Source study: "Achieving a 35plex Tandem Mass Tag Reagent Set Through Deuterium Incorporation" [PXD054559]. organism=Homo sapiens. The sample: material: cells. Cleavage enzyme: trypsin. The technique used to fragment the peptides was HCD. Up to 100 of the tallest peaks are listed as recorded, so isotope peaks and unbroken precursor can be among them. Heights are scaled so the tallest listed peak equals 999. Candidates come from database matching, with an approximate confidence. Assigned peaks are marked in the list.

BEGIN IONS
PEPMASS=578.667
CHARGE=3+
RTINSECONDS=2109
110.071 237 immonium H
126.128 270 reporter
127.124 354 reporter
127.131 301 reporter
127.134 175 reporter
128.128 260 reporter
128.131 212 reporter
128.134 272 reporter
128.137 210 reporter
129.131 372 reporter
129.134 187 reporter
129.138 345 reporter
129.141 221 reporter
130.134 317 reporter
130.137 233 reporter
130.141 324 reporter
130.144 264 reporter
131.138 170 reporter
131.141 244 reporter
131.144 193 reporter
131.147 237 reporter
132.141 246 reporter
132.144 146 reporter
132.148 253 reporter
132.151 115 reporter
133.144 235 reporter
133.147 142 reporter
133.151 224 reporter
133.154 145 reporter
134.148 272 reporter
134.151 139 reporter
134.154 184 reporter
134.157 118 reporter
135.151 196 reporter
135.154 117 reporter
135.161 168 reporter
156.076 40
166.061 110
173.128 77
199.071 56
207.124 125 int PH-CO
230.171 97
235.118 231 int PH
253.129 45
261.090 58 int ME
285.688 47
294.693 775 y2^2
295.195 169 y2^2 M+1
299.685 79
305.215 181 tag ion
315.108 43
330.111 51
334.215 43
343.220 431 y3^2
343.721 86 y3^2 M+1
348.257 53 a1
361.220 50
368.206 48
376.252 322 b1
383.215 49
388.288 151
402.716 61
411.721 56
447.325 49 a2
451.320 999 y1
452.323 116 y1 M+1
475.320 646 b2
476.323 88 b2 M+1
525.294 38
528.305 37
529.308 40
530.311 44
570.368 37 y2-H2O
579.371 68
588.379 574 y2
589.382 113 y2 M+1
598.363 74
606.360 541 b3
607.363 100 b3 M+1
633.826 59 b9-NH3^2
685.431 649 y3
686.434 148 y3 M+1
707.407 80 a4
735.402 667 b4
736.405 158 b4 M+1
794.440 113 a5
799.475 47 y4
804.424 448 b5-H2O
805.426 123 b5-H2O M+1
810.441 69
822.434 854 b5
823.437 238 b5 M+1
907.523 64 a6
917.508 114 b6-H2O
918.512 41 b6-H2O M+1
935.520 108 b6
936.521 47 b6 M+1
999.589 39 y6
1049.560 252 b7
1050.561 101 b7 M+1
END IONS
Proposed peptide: (+304.21)-AVMESINPHK(+304.21)
Estimated confidence: 99%
Modified residues: a TMTpro tag on the N-terminus and a TMTpro tag on K10 | Molecular formula: C64[13C]14H130N16[15N]4O21S | Bonds covered: 9 of 9 | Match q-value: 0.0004 | Protein match: Elongator complex protein 1 (ELP1, O95163) | Protein positions: 825-834 | Taxon: Homo sapiens | Observed mass: 1732.979 Da